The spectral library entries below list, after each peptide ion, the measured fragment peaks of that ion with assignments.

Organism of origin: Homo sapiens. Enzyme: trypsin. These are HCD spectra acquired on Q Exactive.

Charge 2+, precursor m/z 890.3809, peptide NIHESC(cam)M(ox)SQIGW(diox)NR
165.288 2
175.118 13 y1
200.138 22 a2
201.245 2
228.133 4 b2
239.114 2 internal HE-CO
249.097 3 internal HE-H2O
262.661 2
267.108 16 internal HE
272.134 7 y2-NH3
286.969 2
289.160 46 y2
330.152 2
334.960 2
344.165 4
347.181 22 b3-H2O
348.168 7 b3-NH3
365.192 52 b3
390.178 3
408.185 6
466.239 4 a4
477.204 5 b4-NH3
494.234 42 b4
507.228 5 y3
564.251 48 y4
581.266 12 b5
677.334 18 y5
723.291 2 b6-H2O
735.810 4
736.299 4
741.293 3 b6
744.812 33 y12-CH4SO++
767.805 13 y12-H2O++
776.813 100 y12++
797.331 3
805.389 9 y6
816.341 3
833.353 8 y13++
838.346 13
840.870 8
841.029 4
841.205 3
841.360 4
842.284 2
849.373 8
849.866 16
858.378 74 precursor-CH4SO++
872.360 4
872.860 13
873.357 17
881.371 38 precursor-H2O++
881.867 58 precursor-NH3++
892.425 11 y7
975.469 3
1039.454 9 y8
1103.423 9 b9
1135.485 6 y9-CH4SO
1152.498 5 b10-CH4SO
1188.524 4
1199.484 13 y9
1216.507 17 b10
1222.529 20 y10-CH4SO
1264.479 5
1273.532 3 b11
1286.519 44 y10
1351.568 19 y11-CH4SO
1397.569 6
1398.544 4 y11-NH3
1415.563 39 y11
1427.584 4
1428.624 3
1488.642 5
1491.596 11 b12
1552.643 13
1553.619 7
1597.793 3
Match confidence: fairly confident

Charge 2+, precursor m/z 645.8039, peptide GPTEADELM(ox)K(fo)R
101.071 11
102.055 5 imm(E)
105.066 4
110.071 17
117.102 7
127.086 59 a2
129.102 6
133.043 9
133.085 4
136.075 7
147.112 4
155.081 67 b2
171.112 6 internal PT-CO
175.118 26 y1
178.052 7
181.097 7 internal PT-H2O
199.108 6 internal PT
200.139 14
203.102 5 internal TE-CO
210.025 30
210.123 9
211.106 14
212.101 5
213.087 10 internal TE-H2O
216.098 6
228.134 20 a3
231.098 11 internal TE
233.132 5
234.036 15
238.118 31 b3-H2O
256.128 42 b3
261.128 4
283.175 5
284.123 7
289.161 16
323.137 4
328.150 5 internal PTE
331.206 13 y2
339.166 5
341.144 5
349.149 7
357.176 7 a4
365.191 6
367.160 27 b4-H2O
385.170 20 b4
388.230 8
412.183 4
414.245 5 y3-CH4SO
420.187 8
428.211 6 a5
438.198 17 b5-H2O
456.210 11 b5
473.062 5
478.242 26 y3
488.192 5
494.236 7
496.197 4
496.698 4
501.313 6
527.332 4 y4-CH4SO
531.230 4
536.257 4
543.221 4
546.241 5
559.759 20 y9-H2O++
564.254 10
571.237 9 b6
574.115 5
588.346 19
591.327 33 y4
604.796 6
608.285 5 y10-H2O++
613.805 10 precursor-CH4SO++
617.288 21 y10++
628.302 11
632.325 6
636.805 17
656.371 8 y5-CH4SO
677.335 7
700.279 4 b7
717.387 13
720.367 31 y5
741.297 4
771.396 20 y6-CH4SO
818.429 30
821.201 4
835.394 78 y6
842.434 28 y7-CH4SO
906.432 100 y7
971.479 15 y8-CH4SO
1017.468 4 y8-H2O
1018.466 5 y8-H2O isotope
1035.474 49 y8
1072.527 8 y9-CH4SO
1081.477 8
1103.429 4
1118.517 6 y9-H2O
1130.464 5
1136.521 41 y9
1138.514 6
Match confidence: fairly confident

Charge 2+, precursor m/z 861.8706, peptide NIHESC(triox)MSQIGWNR
175.118 12 y1
197.126 2
200.139 5 a2
202.080 2
214.154 5 internal QI-CO
228.131 2 b2
242.148 2 internal QI
267.107 3 internal HE
272.135 3 y2-NH3
279.095 3
289.161 25 y2
303.175 2
347.181 4 b3-H2O
354.137 2 internal HES
365.191 10 b3
378.164 6
397.179 2
427.200 2
449.202 3
466.238 2 a4
475.240 14 y3
494.234 10 b4
495.228 2
504.256 2
505.130 4 internal HESC(triox)
515.232 5 y4-NH3
532.261 100 y4
539.281 2
540.286 2
553.271 2 a5
554.199 2
563.253 2 b5-H2O
581.265 13 b5
606.298 2
608.179 2
624.307 20
628.324 2 y5-NH3
632.274 2
636.169 3
645.343 44 y5
650.288 5
698.026 2
698.362 4
698.697 3
705.314 3
707.320 4
714.241 3
715.233 3 b6-NH3
732.255 10 b6
750.209 3
756.380 3 y6-NH3
761.852 2
764.312 2
773.401 18 y6
781.324 13
787.297 9
820.884 2
821.385 2
835.300 4
842.422 2 y7-H2O
843.413 8 y7-NH3
845.297 2
846.272 6 b7-NH3
851.922 7
852.889 3
853.354 3 precursor-NH3++
906.440 3
907.436 4
925.398 2
932.317 3 b8-H2O
949.356 2
950.330 5 b8
964.351 2
967.349 3
991.473 19 y8
996.427 2
1034.494 2
1035.486 3
1036.491 4
1037.514 2
1060.371 6 b9-H2O
1078.390 12 b9
1088.466 3
1109.512 2
1142.472 3 y9
1146.539 2
1163.534 4
1164.555 4
1173.475 3
1174.450 3 b10-NH3
1175.475 2
1191.474 8 b10
1248.511 2
1273.534 4
1274.555 2
1344.571 3
1434.594 2
1478.713 3
1479.711 6
1495.621 2
Match confidence: fairly confident